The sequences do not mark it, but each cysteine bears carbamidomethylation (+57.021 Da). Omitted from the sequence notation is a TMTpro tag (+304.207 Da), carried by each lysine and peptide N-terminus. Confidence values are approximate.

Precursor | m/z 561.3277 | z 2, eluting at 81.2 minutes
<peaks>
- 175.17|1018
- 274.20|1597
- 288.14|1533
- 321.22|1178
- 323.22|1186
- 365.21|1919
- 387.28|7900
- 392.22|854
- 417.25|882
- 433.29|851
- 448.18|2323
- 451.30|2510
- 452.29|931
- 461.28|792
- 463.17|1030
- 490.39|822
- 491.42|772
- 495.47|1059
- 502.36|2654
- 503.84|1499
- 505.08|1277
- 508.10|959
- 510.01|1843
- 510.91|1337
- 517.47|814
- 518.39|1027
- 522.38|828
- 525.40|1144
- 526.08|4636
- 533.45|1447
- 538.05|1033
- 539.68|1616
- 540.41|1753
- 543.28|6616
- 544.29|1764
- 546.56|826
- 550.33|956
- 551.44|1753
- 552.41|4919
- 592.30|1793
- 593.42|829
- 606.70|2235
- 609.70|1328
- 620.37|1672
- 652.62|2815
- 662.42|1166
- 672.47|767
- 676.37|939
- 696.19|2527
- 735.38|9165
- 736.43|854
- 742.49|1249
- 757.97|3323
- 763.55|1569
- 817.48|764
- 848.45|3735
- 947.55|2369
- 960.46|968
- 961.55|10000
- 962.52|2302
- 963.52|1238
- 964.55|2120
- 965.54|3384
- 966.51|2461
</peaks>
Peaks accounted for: 175.17 y1, 274.20 y2, 387.28 y3, 502.36 y4, 392.22 b1, 620.37 b3, 735.38 b4, 848.45 b5, 947.55 b6, 592.30 a3, 552.41 p-H2O^2, 736.43 b4 13C
Interpretation: SVEDLVR
Probability correct: 0.95
Could also be: none
PTMs: only the fixed ones
Calculated mass: 1120.6413 Da
Error: -0.4 ppm
Intensity explained: 29%
Cleavages seen: 5 of 6
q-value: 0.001
Protein: Endonuclease/exonuclease/phosphatase family domain-containing protein 1 (EEPD1, Q7L9B9)
Observed mass: 1120.641 Da
Order taken from the database: V2-E3

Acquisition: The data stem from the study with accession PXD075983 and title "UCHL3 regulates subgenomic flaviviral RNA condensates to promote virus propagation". The origin of the sample is Homo sapiens. Conditions of this sample: strain: HEK293; material: streptavidin pulldown of cell lysate; extract: biotinylated proteins (BASU proximity labelling, streptavidin enrichment); mixed conditions: ZIKV sfRNA-BoxB or control RNA motif, Zika virus or mock infection. The proteins underwent trypsin digestion. The instrument was Q Exactive HF, and the fragmentation method was CID. Fragment tolerance: 0.5 m/z.